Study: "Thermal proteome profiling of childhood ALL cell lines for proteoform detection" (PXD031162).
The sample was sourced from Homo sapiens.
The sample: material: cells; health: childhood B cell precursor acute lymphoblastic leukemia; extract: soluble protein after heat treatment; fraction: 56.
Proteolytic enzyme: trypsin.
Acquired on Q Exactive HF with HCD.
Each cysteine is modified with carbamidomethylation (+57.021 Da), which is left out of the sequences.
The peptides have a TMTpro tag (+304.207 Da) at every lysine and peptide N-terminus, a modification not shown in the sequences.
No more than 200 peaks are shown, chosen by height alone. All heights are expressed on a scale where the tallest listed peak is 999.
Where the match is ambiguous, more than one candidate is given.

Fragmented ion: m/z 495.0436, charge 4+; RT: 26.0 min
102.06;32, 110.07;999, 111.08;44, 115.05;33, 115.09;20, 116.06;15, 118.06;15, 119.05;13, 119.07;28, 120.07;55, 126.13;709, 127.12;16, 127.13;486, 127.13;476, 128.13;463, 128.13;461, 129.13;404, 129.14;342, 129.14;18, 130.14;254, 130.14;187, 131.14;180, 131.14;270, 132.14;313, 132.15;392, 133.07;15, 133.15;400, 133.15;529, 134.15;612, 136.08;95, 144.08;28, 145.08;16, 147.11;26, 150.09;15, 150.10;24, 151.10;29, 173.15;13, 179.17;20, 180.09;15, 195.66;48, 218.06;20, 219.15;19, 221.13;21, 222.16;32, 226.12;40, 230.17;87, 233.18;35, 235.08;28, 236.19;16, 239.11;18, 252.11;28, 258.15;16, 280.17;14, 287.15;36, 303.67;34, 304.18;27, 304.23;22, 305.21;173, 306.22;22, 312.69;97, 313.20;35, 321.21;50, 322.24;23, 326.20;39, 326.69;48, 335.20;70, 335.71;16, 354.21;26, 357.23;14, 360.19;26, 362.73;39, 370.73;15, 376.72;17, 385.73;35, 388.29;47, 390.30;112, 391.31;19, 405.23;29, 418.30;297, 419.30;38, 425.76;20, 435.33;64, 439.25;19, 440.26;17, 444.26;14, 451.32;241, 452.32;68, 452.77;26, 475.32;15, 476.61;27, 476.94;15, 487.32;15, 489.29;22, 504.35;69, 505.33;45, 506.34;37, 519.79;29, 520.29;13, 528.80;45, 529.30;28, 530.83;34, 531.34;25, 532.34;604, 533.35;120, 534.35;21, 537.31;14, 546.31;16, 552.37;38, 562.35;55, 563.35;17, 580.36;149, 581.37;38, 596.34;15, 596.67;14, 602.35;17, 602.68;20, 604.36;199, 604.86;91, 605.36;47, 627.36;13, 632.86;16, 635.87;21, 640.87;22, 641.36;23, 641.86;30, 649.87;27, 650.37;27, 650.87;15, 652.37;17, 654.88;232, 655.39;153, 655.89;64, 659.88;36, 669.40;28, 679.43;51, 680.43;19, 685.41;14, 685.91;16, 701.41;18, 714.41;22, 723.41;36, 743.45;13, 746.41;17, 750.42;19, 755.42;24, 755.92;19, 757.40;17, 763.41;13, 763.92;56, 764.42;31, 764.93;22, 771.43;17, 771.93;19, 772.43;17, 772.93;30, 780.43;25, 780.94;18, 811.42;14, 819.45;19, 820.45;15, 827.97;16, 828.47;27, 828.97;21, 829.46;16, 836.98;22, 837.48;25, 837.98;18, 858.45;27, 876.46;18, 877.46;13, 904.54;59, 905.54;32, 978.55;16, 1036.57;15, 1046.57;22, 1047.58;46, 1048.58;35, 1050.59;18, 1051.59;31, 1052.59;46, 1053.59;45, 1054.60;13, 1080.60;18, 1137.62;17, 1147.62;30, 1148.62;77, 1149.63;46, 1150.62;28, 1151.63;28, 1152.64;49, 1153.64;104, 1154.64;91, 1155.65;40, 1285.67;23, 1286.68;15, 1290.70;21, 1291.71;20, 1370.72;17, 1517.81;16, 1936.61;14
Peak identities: 451.32 = y1 +K; 580.36 = y2 +E; 679.43 = y3 +V; 904.54 = y5 +PQ; 452.77 = y5^2+; 530.83 = y6^2+ +R; 604.36 = y7^2+ +F; 654.88 = y8^2+ +T; 723.41 = y9^2+ +H; 780.43 = y10^2+ +N; 418.30 = b1 +I; 532.34 = b2 +N; 669.40 = b3 +H; 335.20 = b3^2+; 385.73 = b4^2+ +T; 537.31 = b6^2+ +FR; 649.87 = b8^2+ +PQ; 763.92 = b10^2+ +VE; 562.35 = y2-H2O; 444.26 = y5-NH3^2+; 714.41 = y9-H2O^2+; 771.43 = y10-H2O^2+; 771.93 = y10-NH3^2+; 652.37 = b3-NH3; 326.20 = b3-H2O^2+; 326.69 = b3-NH3^2+; 376.72 = b4-H2O^2+; 528.80 = b6-NH3^2+; 1153.64 = b7-NH3; 640.87 = b8-H2O^2+; 641.36 = b8-NH3^2+; 390.30 = a1; 504.35 = a2; 226.12 = internal PQ; 239.11 = internal HT; 252.11 = internal NH; 304.18 = internal FR; 405.23 = internal TFR; 102.06 = Imm-E; 110.07 = Imm-H; 305.21 = intact tag; 126.13 = tag reporter; 127.12 = tag reporter; 127.13 = tag reporter; 127.13 = tag reporter; 128.13 = tag reporter; 128.13 = tag reporter; 129.13 = tag reporter; 129.14 = tag reporter; 129.14 = tag reporter; 130.14 = tag reporter; 130.14 = tag reporter; 131.14 = tag reporter; 131.14 = tag reporter; 132.14 = tag reporter; 132.15 = tag reporter; 133.15 = tag reporter; 133.15 = tag reporter; 134.15 = tag reporter; 111.08 = Imm-H isotope; 306.22 = intact tag isotope; 335.71 = b3^2+ isotope; 391.31 = a1 isotope; 419.30 = b1 isotope; 452.32 = y1 isotope; 529.30 = b6-NH3^2+ isotope; 533.35 = b2 isotope; 534.35 = b2 2nd isotope; 563.35 = y2-H2O isotope; 581.37 = y2 isotope; 604.86 = y7^2+ isotope; 605.36 = y7^2+ 2nd isotope; 641.86 = b8-NH3^2+ isotope; 650.37 = b8^2+ isotope; 650.87 = b8^2+ 2nd isotope; 655.39 = y8^2+ isotope; 655.89 = y8^2+ 2nd isotope; 680.43 = y3 isotope; 764.42 = b10^2+ isotope; 764.93 = b10^2+ 2nd isotope; 772.43 = y10-NH3^2+ isotope; 772.93 = y10-NH3^2+ 2nd isotope; 780.94 = y10^2+ isotope; 905.54 = y5 isotope; 1154.64 = b7-NH3 isotope; 1155.65 = b7-NH3 2nd isotope
Proposed peptide: INHTFRPQVEK (99%)
PTMs: only the fixed ones
Calculated monoisotopic mass: 1976.1453 Da
Precursor error: +0.0 ppm
Backbone bonds with an ion: 9 of 10
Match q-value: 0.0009
Protein match: Biorientation of chromosomes in cell division protein 1-like 1 (BOD1L1, Q8NFC6)
Position in protein: 143-153
Protein's organism: Homo sapiens
Measured neutral mass: 1976.145 Da
Residues the ladder does not order: P7-Q8